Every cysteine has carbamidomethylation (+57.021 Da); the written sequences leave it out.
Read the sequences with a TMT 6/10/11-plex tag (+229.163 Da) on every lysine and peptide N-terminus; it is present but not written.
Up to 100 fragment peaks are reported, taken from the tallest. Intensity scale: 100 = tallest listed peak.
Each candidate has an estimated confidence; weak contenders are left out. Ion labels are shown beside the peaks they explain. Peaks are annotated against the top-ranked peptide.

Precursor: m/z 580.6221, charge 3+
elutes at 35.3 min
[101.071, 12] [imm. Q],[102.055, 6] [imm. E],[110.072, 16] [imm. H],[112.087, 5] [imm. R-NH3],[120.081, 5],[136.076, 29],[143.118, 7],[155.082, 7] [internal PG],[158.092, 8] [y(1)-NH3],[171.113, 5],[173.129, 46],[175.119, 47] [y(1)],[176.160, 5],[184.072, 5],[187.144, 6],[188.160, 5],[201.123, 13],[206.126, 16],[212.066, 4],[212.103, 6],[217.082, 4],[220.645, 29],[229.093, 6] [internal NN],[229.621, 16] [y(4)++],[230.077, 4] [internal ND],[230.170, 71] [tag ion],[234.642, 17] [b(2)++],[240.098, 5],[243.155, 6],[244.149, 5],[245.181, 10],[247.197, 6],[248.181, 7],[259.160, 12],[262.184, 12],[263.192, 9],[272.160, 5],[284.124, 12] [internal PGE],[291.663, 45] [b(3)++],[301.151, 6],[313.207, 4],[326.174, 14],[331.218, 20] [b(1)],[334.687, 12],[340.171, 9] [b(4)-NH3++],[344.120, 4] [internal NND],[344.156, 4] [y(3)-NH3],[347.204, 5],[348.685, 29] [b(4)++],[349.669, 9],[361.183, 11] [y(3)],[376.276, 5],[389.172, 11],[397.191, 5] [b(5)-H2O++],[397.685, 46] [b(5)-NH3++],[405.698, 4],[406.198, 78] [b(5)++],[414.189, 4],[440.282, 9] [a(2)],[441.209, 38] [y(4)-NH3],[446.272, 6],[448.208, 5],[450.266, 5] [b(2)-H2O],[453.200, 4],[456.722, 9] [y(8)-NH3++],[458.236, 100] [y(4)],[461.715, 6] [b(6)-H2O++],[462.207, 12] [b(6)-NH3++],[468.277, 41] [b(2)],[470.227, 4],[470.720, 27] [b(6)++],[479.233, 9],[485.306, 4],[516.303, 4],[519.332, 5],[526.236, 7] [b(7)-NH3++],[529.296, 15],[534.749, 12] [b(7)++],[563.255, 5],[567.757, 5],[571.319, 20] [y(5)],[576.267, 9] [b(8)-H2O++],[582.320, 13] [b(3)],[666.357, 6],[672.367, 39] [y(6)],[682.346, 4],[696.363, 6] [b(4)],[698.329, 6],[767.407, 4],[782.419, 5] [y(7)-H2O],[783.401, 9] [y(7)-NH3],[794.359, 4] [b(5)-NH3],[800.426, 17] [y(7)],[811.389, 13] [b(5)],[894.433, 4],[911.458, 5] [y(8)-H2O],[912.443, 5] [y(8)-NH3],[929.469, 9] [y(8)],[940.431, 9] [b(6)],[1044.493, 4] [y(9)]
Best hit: THNNDEQTLPGER (99%)
Modifications: only the fixed ones; Formula: C68[13C]4H115N22[15N]O27; Precursor error: +0.4 ppm; Bonds covered: 11 of 12

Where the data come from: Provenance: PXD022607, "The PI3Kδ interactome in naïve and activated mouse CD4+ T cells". Sample organism: Mus musculus. Enzyme: trypsin. Measured on Q Exactive Plus (HCD).